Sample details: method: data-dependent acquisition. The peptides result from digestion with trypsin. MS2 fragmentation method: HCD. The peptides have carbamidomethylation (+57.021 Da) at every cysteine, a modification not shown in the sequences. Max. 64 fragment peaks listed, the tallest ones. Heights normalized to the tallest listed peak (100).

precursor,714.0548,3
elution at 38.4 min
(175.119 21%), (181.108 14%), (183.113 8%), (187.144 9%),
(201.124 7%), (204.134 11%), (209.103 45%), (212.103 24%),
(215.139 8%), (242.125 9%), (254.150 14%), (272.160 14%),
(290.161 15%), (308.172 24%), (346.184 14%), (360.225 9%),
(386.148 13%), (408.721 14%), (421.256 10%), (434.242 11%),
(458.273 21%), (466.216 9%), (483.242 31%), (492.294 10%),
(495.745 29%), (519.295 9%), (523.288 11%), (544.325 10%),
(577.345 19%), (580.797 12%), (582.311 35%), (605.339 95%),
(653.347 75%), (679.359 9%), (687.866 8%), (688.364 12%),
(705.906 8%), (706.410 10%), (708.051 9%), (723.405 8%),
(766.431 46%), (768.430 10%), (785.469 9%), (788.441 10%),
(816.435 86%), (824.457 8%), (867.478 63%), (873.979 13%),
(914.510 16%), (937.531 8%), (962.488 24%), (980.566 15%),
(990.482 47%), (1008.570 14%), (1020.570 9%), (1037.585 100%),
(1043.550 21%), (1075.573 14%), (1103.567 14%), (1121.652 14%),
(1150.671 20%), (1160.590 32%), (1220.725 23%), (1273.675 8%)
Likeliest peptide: no confident match
Observed mass: 2139.143 Da